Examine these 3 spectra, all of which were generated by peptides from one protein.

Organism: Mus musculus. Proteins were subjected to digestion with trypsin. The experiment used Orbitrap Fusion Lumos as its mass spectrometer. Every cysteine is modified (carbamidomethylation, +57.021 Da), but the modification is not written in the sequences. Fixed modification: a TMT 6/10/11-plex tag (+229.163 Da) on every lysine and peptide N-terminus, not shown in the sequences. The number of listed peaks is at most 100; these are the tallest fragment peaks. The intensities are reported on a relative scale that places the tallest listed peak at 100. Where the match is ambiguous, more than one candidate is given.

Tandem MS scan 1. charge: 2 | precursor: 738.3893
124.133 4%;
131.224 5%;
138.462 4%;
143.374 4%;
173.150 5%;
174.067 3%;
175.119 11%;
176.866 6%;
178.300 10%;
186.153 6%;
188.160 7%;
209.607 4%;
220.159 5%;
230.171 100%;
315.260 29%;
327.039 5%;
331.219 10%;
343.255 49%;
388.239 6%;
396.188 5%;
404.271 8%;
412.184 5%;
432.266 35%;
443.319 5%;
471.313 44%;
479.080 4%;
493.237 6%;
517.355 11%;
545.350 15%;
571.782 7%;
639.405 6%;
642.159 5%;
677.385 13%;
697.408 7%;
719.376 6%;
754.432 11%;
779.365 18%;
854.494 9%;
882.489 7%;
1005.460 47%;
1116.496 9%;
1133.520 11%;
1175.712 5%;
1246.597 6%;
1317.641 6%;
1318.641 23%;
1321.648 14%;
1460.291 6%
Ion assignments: 175.119 y1; 230.171 tag ion; 315.260 a1; 343.255 b1; 412.184 internal QPEG; 443.319 a2; 471.313 b2; 493.237 y5; 697.408 b4; 754.432 b5; 779.365 y8; 854.494 a6; 882.489 b6; 1005.460 y10; 1116.496 y11-NH3; 1133.520 y11
Top candidate: LQPEGQTSGSSR
Certainty: confident
Also possible: none in contention

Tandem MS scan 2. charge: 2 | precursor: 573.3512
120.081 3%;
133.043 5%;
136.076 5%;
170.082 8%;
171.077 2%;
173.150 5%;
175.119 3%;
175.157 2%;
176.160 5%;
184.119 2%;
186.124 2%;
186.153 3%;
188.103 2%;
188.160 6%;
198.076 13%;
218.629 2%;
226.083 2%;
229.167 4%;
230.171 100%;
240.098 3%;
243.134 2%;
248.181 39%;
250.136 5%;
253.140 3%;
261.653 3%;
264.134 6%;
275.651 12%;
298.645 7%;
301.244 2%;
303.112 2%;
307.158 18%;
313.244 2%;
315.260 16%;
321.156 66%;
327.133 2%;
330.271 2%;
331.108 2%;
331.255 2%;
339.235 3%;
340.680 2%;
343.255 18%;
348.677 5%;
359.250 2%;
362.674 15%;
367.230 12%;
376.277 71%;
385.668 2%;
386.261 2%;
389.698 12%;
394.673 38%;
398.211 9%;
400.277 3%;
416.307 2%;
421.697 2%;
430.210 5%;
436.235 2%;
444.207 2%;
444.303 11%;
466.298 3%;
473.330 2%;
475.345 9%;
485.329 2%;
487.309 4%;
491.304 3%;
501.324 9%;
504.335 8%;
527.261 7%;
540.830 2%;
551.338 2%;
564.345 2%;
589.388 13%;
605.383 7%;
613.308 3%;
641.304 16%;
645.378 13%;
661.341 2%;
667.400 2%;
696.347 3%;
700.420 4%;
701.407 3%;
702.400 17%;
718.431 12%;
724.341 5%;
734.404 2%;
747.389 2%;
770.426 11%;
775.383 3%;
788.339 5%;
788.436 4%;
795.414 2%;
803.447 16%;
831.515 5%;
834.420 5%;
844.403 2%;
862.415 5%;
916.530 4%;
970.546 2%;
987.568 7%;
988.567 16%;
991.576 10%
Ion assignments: 230.171 tag ion; 315.260 a1; 327.133 internal GPGD; 343.255 b1; 359.250 y1-NH3; 376.277 y1; 416.307 a2; 444.303 b2; 473.330 a3; 491.304 y2; 501.324 b3; 564.345 precursor-H2O++; 645.378 y4; 702.400 y5; 770.426 b6; 803.447 y6
Top candidate: LTGPGDK
Certainty: fairly confident
Also possible: none in contention
Further peaks fit a co-eluting peptide: HCNM(ox)VLENVK, charge 3, m/z 573.31; its peaks: 475.345 y2; 527.261 b2; 589.388 y3; 641.304 b3; 718.431 y4; 788.339 b4; 831.515 y5

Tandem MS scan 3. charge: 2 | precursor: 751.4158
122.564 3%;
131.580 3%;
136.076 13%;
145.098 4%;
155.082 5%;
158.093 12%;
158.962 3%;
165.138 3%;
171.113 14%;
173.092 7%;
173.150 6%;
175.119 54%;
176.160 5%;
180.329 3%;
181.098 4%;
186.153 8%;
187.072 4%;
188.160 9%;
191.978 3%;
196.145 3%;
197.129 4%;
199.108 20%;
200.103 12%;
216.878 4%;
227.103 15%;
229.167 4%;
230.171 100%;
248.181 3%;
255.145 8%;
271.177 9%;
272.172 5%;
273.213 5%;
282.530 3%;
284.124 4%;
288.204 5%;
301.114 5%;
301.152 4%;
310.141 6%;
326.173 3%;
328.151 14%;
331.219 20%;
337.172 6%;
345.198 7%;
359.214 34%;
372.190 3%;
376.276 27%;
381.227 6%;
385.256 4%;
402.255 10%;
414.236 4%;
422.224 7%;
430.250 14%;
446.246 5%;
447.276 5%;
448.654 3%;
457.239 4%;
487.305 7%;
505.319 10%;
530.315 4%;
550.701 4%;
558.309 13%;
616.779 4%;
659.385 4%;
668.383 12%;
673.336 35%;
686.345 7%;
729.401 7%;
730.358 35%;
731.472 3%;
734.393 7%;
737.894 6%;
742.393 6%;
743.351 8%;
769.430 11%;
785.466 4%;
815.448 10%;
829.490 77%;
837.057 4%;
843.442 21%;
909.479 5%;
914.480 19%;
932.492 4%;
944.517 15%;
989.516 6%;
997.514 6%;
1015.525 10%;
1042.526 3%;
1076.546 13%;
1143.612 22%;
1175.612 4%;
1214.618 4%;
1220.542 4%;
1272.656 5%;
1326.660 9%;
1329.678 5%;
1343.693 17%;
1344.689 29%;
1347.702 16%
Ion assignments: 145.098 internal AT-CO; 155.082 internal AT-H2O; 158.093 y1-NH3; 171.113 internal GL; 173.092 internal AT; 175.119 y1; 200.103 internal AQ; 230.171 tag ion; 271.177 y2-NH3; 288.204 y2; 301.114 internal QDG; 301.152 internal TAQ; 331.219 a1; 359.214 b1; 372.190 internal ATAQ; 402.255 a2; 414.236 internal TAQL; 430.250 b2; 530.315 a3; 558.309 b3; 659.385 y6; 673.336 b4; 730.358 b5; 815.448 a6; 829.490 y8; 843.442 b6; 914.480 b7; 944.517 y9; 997.514 b8-H2O; 1015.525 b8; 1143.612 y11; 1214.618 b10
Top candidate: EAQDGLATAQLR
Certainty: confident
Also possible: none in contention

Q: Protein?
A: Liprin-alpha-3 (Ppfia3, P60469).

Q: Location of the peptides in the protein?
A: EAQDGLATAQLR (48-59), LTGPGDK (808-814), LQPEGQTSGSSR (1172-1183).

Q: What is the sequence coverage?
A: 31 of 1194 amino acid residues (3%).